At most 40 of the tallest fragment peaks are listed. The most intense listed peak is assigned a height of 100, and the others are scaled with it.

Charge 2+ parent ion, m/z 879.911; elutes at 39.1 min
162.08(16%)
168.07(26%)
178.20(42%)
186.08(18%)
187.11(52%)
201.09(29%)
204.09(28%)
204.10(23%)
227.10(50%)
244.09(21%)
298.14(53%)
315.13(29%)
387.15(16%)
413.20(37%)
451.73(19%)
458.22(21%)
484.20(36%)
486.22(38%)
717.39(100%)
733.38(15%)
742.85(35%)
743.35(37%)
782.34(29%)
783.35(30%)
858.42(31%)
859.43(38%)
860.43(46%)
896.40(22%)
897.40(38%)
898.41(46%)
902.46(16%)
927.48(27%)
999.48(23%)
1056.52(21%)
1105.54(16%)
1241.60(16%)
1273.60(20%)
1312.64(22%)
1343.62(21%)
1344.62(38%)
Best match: AEEGVVDKVENAAGDAAN (99%)
Formula: C71H115N21O31
Theoretical neutral mass: 1757.8068 Da
Intensity explained: 25%
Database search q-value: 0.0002
What each peak is:
162.08(16%) (unassigned)
168.07(26%) (unassigned)
178.20(42%) (unassigned)
186.08(18%) (unassigned)
187.11(52%) (unassigned)
201.09(29%) (b2+)
204.09(28%) (unassigned)
204.10(23%) (y2+)
227.10(50%) (unassigned)
244.09(21%) (unassigned)
298.14(53%) (unassigned)
315.13(29%) (unassigned)
387.15(16%) (b4+)
413.20(37%) (unassigned)
451.73(19%) (unassigned)
458.22(21%) (a5+)
484.20(36%) (unassigned)
486.22(38%) (b5+)
717.39(100%) (unassigned)
733.38(15%) (unassigned)
742.85(35%) (b15++)
743.35(37%) (b15++ iso1)
782.34(29%) (unassigned)
783.35(30%) (unassigned)
858.42(31%) (unassigned)
859.43(38%) (unassigned)
860.43(46%) (unassigned)
896.40(22%) (unassigned)
897.40(38%) (unassigned)
898.41(46%) (unassigned)
902.46(16%) (unassigned)
927.48(27%) (b9+)
999.48(23%) (unassigned)
1056.52(21%) (b10+)
1105.54(16%) (unassigned)
1241.60(16%) (b12+)
1273.60(20%) (y13+)
1312.64(22%) (b13+)
1343.62(21%) (unassigned)
1344.62(38%) (unassigned)

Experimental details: Sample organism: Physcomitrium patens. Endogenous peptide extraction as described previously; LC-MS/MS on a Q Exactive HF. Conditions of this sample: material: gametophore; extract: endogenous peptides. No protease was used to prepare these peptides. Instrument: Q Exactive HF, HCD.